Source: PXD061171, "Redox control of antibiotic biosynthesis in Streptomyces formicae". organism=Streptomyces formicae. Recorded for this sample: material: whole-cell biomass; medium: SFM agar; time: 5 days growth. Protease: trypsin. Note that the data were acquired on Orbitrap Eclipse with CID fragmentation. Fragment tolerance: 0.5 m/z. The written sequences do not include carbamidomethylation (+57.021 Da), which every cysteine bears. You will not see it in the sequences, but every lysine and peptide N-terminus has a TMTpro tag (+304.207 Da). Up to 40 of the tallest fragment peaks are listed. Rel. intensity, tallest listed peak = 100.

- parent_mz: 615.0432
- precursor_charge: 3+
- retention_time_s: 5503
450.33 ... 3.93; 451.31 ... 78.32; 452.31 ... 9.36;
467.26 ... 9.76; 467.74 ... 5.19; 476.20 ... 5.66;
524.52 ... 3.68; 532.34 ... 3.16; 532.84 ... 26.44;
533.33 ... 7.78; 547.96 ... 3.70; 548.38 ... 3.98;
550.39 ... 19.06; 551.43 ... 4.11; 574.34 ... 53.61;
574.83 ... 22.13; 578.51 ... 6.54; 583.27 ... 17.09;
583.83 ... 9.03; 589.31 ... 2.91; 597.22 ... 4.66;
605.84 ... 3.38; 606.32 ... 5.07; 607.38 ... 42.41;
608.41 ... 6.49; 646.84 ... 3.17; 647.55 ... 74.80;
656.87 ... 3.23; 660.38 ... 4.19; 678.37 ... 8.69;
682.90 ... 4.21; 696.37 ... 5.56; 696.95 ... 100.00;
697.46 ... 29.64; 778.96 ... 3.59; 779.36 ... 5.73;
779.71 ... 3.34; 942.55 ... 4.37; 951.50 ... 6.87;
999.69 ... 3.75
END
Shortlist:
  FVELSAITAGVK: firm, 99%
PTMs: only the fixed ones | Formula: C73[13C]14H145N15[15N]4O23 | Monoisotopic mass: 1842.1112 Da | Error: -1.8 ppm | Backbone bonds with an ion: 8 of 11 | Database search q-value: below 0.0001 | Order not fixed by the main ion series: E3-A6
Ions assigned: y1 +K at 451.31, y2 +V at 550.39, y3 +G at 607.38, y4 +A at 678.37, y10^2 at 646.84, y11^2 +V at 696.37, b6 at 951.50, b7^2 +I at 532.84, b8^2 +T at 583.27, b10^2 +AG at 647.55, y2-18 at 532.34, y4-18 at 660.38, b6-18^2 at 467.26, b8-18^2 at 574.34, y3 13C at 608.41